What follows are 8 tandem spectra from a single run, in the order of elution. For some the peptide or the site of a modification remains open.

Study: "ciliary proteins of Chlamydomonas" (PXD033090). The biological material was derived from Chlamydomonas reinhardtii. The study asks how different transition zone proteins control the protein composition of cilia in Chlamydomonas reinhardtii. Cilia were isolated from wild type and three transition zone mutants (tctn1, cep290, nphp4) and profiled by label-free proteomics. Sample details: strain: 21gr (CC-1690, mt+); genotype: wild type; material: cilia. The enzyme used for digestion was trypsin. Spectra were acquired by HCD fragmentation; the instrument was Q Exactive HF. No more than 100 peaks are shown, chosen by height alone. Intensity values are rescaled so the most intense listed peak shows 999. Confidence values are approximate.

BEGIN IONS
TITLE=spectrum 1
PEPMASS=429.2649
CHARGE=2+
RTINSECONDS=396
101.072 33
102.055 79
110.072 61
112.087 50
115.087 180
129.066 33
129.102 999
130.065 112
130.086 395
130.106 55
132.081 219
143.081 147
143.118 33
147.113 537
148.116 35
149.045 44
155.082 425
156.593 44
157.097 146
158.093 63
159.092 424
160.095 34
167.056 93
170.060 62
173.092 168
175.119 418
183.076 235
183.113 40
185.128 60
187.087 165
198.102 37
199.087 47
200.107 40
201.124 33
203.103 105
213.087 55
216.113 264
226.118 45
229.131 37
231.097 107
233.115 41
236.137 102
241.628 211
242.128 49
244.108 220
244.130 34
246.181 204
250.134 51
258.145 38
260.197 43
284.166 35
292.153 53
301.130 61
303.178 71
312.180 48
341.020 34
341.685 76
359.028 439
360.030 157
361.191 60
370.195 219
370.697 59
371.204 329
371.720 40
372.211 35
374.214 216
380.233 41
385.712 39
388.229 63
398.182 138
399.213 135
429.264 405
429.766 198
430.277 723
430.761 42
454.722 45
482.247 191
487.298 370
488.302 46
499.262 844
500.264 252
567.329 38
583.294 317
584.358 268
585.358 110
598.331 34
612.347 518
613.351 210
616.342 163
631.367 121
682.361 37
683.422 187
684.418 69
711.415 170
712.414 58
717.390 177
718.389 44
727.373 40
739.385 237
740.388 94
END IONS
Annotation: -
Proposed sequence: no peptide assigned
Part of the spectrum fits: AATELAQR, charge 2, m/z 430.24; its peaks: 143.081 b(2), 175.119 y(1), 244.130 b(3), 303.178 y(2), 374.214 y(3), 487.298 y(4), 616.342 y(5), 717.390 y(6)

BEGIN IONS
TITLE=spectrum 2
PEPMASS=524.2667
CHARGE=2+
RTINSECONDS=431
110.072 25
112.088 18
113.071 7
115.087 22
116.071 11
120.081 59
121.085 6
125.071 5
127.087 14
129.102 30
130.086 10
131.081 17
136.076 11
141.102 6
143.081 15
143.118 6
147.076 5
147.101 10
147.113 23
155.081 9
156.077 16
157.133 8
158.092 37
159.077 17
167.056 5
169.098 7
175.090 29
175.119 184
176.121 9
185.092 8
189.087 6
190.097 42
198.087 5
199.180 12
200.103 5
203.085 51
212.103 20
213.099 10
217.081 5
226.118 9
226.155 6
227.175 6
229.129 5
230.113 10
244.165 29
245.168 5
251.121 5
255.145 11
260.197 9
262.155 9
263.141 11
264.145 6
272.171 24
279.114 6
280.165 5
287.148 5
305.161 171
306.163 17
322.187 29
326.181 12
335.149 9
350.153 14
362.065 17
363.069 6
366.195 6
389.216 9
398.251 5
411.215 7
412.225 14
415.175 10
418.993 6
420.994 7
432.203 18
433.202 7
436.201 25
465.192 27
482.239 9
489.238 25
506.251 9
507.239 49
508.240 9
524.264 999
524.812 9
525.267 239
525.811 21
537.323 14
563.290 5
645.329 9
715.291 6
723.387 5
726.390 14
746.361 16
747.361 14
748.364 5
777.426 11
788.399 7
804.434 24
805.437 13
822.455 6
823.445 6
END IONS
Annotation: 175.119 y(1), 563.290 y(5), 366.195 y(7)++, 230.113 b(3), 726.390 b(9), 158.092 y(1)-NH3, 155.081 b(2)-H2O, 212.103 b(3)-H2O, 524.264 prec++, 112.088 immonium R-NH3, 176.121 y(1) isotope
Proposed sequence: TAGSPAVAAM[Oxidation]R (tentative)

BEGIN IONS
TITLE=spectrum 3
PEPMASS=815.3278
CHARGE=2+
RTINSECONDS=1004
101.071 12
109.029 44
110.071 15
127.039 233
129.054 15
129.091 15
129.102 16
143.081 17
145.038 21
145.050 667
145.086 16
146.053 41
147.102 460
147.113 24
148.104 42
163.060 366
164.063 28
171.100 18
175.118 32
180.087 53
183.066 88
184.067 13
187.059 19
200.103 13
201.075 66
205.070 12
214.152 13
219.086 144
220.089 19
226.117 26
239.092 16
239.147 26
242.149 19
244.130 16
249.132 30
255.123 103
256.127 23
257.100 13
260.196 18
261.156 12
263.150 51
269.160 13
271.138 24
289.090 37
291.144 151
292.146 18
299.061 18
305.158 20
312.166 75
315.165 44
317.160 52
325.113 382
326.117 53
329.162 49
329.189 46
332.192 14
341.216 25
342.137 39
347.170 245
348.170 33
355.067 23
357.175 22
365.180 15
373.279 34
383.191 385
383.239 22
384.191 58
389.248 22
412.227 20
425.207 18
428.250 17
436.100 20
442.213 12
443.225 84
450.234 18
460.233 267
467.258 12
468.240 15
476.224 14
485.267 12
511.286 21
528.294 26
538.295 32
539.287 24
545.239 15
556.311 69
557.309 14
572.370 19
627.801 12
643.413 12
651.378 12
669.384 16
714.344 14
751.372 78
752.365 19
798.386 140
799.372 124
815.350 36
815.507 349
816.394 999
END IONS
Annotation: -
Proposed sequence: unassigned

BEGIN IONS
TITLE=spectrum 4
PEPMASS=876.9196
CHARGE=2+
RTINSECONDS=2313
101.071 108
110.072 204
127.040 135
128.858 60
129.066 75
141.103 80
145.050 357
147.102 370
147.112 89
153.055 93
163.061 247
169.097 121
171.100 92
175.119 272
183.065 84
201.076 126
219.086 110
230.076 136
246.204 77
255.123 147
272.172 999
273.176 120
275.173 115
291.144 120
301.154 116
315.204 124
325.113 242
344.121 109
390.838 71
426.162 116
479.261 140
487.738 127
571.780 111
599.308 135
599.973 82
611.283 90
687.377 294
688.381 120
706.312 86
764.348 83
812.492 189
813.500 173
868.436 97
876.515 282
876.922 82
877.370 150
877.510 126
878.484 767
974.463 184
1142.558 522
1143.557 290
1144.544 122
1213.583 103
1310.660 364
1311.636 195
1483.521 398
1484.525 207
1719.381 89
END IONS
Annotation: 175.119 y(1), 974.463 y(8), 487.738 y(8)++, 1142.558 y(10), 571.780 y(10)++, 1213.583 y(11), 1310.660 y(12), 230.076 b(3), 611.283 b(7), 426.162 b(5)-NH3, 876.922 prec++, 110.072 immonium H, 1143.557 y(10) isotope
Proposed sequence: GGDVNPAPAPFHTSTER (good)
Cleavages seen: 6 of 16
Protein's organism: Chlamydomonas reinhardtii

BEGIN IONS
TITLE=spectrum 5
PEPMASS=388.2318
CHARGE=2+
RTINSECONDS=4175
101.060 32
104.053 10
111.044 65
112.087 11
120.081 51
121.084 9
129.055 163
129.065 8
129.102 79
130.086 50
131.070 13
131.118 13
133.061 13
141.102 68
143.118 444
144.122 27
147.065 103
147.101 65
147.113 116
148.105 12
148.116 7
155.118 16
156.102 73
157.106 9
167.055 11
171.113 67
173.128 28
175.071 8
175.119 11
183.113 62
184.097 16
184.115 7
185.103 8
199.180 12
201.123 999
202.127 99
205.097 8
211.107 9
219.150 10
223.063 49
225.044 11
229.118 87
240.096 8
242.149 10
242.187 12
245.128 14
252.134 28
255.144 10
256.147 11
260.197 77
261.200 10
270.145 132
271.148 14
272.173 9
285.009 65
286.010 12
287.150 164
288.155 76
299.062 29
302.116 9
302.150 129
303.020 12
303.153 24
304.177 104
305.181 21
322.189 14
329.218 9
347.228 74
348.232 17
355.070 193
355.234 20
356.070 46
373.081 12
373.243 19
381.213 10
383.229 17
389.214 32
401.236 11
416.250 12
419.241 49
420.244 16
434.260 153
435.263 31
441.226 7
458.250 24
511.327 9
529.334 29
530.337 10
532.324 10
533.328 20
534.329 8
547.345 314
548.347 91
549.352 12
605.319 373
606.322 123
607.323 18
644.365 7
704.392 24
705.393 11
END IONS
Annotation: 147.113 y(1), 260.197 y(2), 347.228 y(3), 434.260 y(4), 547.345 y(5), 229.118 b(2), 129.102 y(1)-H2O, 130.086 y(1)-NH3, 242.187 y(2)-H2O, 329.218 y(3)-H2O, 416.250 y(4)-H2O, 529.334 y(5)-H2O, 211.107 b(2)-H2O, 201.123 a(2), 270.145 internal LSS-H2O, 288.155 internal LSS, 401.236 internal ILSS, 148.116 y(1) isotope, 202.127 a(2) isotope, 261.200 y(2) isotope, 271.148 internal LSS-H2O isotope, 348.232 y(3) isotope, 435.263 y(4) isotope, 530.337 y(5)-H2O isotope, 548.347 y(5) isotope, 549.352 y(5) 2nd isotope
Proposed sequence: DILSSLK (good)
Cleavages seen: 5 of 6
Protein's organism: Chlamydomonas reinhardtii

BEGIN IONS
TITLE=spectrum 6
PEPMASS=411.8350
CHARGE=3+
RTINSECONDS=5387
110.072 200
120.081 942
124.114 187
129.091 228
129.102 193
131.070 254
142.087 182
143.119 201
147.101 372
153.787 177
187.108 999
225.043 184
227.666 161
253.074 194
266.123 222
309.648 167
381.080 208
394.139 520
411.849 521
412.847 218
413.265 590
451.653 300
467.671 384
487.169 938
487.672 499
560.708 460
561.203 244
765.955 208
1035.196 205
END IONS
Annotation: -
Proposed sequence: unassigned

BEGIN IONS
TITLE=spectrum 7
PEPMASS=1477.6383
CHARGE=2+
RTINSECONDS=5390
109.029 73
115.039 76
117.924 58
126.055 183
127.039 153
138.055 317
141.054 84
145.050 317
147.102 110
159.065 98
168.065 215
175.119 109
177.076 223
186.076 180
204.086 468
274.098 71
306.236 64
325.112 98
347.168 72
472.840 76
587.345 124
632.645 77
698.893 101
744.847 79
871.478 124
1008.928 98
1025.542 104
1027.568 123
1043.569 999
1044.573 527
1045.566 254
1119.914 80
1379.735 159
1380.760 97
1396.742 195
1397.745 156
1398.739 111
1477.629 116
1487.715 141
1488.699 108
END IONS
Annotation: -
Proposed sequence: no peptide assigned

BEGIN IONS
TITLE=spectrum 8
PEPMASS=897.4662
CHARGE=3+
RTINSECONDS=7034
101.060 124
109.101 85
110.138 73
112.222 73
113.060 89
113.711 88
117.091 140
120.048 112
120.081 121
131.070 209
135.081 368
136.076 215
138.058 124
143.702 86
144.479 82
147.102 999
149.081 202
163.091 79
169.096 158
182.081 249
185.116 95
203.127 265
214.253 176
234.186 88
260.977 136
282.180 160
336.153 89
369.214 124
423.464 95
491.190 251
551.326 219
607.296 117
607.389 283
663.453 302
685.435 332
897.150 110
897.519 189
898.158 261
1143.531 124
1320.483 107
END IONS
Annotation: -
Proposed sequence: none found